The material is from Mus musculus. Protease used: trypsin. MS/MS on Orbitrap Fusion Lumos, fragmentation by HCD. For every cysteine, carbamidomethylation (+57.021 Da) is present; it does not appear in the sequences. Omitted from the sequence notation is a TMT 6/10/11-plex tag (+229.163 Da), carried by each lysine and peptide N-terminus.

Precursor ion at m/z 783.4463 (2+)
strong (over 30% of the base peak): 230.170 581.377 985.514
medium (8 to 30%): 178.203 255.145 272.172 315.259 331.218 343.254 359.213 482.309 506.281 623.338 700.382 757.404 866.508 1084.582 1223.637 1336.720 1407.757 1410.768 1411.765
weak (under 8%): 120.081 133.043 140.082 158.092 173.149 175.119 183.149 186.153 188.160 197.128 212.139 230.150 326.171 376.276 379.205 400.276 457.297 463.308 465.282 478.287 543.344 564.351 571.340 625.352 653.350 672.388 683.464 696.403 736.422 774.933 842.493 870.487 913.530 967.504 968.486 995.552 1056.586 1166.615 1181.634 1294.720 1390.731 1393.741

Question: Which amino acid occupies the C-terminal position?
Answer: Arginine, i.e. R.

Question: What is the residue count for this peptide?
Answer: Peptide length = 13 residues.

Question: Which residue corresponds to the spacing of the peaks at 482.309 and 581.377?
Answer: They sit 99.068 apart, and that matches valine (V) (residue mass 99.068).

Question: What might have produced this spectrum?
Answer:
1. IGGNEGIDVPIPR (prob. 99%)

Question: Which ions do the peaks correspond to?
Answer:
| m/z | ion |
|---|---|
| 158.092 | y1-NH3 |
| 175.119 | y1 |
| 197.128 | VP internal |
| 230.170 | cleaved tag |
| 255.145 | y2-NH3 |
| 272.172 | y2 |
| 315.259 | a1 |
| 343.254 | b1 |
| 400.276 | b2 |
| 457.297 | b3 |
| 465.282 | y4-NH3 |
| 482.309 | y4 |
| 543.344 | a4 |
| 564.351 | y5-NH3 |
| 571.340 | b4 |
| 581.377 | y5 |
| 672.388 | a5 |
| 696.403 | y6 |
| 700.382 | b5 |
| 757.404 | b6 |
| 774.933 | p-NH3^2 |
| 842.493 | a7 |
| 866.508 | y8 |
| 870.487 | b7 |
| 967.504 | b8-H2O |
| 968.486 | b8-NH3 |
| 985.514 | b8 |
| 995.552 | y9 |
| 1056.586 | a9 |
| 1084.582 | b9 |
| 1166.615 | y11 |
| 1181.634 | b10 |
| 1223.637 | y12 |
| 1294.720 | b11 |

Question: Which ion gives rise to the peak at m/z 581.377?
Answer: What appears at m/z 581.377 is y5, namely the last 5 residues (VPIPR), charge 1+.